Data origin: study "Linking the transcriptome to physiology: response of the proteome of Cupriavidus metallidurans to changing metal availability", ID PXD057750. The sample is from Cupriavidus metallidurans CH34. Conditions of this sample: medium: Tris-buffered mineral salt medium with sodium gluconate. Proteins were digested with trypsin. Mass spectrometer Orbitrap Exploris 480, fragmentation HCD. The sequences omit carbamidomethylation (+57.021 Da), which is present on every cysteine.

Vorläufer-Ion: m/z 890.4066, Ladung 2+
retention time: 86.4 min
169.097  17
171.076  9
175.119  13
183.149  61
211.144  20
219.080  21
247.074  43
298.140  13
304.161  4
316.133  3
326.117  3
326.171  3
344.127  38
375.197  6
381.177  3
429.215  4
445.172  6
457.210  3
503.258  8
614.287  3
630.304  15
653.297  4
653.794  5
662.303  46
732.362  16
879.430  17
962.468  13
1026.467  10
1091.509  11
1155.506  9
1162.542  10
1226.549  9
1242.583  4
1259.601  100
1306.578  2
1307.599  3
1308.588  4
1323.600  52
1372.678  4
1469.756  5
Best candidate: DMPIPAEM[+15.9949]FTQQAER
Confidence: firm
Modified residues: oxidation on M8
Calculated mass: 1778.7968 Da
Bonds covered: 12 of 14
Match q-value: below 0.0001
Protein's organism: Cupriavidus metallidurans
Fragment assignments:
1259.601 y11-CH4SO
183.149 internal PI-CO
1323.600 y11
662.303 y11 2+
247.074 b2
344.127 b3
219.080 a2
211.144 internal PI
879.430 y7
169.097 internal PA
732.362 y6
630.304 y11-CH4SO 2+
298.140 internal PAE
962.468 y8-CH4SO
175.119 y1
1091.509 y9-CH4SO
1162.542 y10-CH4SO
1026.467 y8
1155.506 y9
1226.549 y10
503.258 y4
375.197 y3
445.172 internal PAEM[+15.9949]
653.794 y11-NH3 2+
304.161 y2
1372.678 y12-CH4SO
653.297 y11-H2O 2+
429.215 a4
316.133 a3
457.210 b4
614.287 y5-NH3
326.117 b3-H2O
1306.578 y11-NH3